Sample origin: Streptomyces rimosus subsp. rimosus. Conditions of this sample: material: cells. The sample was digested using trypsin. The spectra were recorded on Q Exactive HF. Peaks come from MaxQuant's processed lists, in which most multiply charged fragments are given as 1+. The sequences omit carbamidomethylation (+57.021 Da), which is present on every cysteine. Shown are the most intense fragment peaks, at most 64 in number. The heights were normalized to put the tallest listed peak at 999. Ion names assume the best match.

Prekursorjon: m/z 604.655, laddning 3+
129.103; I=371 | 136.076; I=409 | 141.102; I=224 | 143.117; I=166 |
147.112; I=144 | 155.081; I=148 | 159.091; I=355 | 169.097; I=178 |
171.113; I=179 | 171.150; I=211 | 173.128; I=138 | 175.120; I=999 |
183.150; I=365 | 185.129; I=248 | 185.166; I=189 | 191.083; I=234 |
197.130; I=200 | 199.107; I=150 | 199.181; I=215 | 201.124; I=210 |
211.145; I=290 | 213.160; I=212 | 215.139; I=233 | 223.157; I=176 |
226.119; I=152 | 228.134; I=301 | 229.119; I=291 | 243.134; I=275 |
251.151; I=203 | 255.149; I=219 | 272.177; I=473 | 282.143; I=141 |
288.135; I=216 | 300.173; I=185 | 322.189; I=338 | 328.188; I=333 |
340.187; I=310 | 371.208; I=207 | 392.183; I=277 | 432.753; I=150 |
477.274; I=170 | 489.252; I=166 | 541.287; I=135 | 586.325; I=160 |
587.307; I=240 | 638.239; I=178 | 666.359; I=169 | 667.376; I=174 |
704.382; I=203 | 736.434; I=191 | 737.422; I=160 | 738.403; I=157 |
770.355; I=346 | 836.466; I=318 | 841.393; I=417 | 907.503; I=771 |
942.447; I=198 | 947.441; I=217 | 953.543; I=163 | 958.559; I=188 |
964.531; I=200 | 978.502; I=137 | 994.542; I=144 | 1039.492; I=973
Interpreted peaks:
mz,ion
175.120,y1
243.134,b2
215.139,a2
371.208,y4-NH3
282.143,b3-H2O
Possible sequences:
* ELGIAVPTTQDEVAAAAR | low, 60%
* another sequence or form | low, 40%